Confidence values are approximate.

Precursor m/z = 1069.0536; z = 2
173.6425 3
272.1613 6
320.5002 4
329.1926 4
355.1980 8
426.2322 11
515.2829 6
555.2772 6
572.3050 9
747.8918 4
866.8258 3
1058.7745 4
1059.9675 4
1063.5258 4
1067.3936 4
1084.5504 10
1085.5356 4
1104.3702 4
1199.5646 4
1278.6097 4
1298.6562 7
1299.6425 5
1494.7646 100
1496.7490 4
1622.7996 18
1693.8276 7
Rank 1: (+57.02)-LTTAAGAPVVDNQNVQTAGPR [0.35]
Observed mass: 2136.093 Da
Fragment matches:
1494.76: y14
426.23: b4-H2O
1084.55: y10
572.31: b6
355.20: b3-H2O
1298.66: y12
272.16: b2
515.28: b5
1199.56: y11
329.19: y3
747.89: y14^2

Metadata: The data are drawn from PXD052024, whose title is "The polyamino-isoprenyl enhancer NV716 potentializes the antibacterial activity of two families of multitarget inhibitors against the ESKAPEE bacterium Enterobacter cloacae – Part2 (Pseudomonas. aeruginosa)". Sample: Pseudomonas aeruginosa BWHPSA046. Target proteins of the cyclophostin/cyclipostin analog inhibitor probe CyC32yne were captured from a total lysate of Pseudomonas aeruginosa PAO1 by click-chemistry activity-based protein profiling. Probe-treated lysate was compared with a DMSO control lysate by label-free proteomics. Sample details: strain: PAO1; material: total cell lysate; extract: streptavidin enrichment of desthiobiotin-clicked proteins. The digestion used trypsin. Tandem mass spectra were obtained on Q Exactive Plus. Peaks come from MaxQuant's processed lists, in which most multiply charged fragments are given as 1+.